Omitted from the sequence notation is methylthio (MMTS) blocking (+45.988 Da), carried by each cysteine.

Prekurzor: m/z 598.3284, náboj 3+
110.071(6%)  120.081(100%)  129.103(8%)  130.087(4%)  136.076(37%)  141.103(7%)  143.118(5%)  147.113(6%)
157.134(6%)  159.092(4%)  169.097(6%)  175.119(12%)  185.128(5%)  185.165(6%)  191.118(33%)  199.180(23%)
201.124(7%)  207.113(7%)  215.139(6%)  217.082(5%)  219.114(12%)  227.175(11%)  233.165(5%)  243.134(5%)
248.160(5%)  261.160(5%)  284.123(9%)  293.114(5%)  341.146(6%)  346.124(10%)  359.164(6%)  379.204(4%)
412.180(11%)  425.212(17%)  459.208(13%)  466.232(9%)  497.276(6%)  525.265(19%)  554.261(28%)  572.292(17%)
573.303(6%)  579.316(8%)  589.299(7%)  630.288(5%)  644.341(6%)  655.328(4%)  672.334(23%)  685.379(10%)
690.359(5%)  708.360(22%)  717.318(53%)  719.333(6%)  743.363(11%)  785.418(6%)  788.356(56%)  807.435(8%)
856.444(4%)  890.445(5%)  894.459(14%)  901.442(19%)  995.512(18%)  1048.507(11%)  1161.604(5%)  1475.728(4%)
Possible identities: {"IISEEIITSVELSMTK": 0.99}
Calculated monoisotopic mass: 1791.9540 Da
Precursor mass error: +5.2 ppm
Explained intensity: 24%
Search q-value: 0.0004
Precursor neutral mass: 1791.963 Da
Annotated peaks: 147.113 = y1 +K | 248.160 = y2 +T | 379.204 = y3 +M | 466.232 = y4 +S | 579.316 = y5 +L | 708.360 = y6 +E | 807.435 = y7 +V | 894.459 = y8 +S | 995.512 = y9 +T | 227.175 = b2 +II | 572.292 = b5 +SEE | 685.379 = b6 +I | 129.103 = y1-H2O | 130.087 = y1-NH3 | 690.359 = y6-H2O | 199.180 = a2 | 346.124 = int(SEE) | 459.208 = int(ISEE)

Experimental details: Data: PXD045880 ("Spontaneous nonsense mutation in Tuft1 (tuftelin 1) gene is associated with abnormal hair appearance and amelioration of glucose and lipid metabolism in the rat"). Taxonomy: Rattus norvegicus. The sample: strain: BXH6 recombinant inbred; material: liver; genotype: wild type. Proteins were subjected to digestion with trypsin. Recorded with HCD fragmentation (instrument: Orbitrap Exploris 480).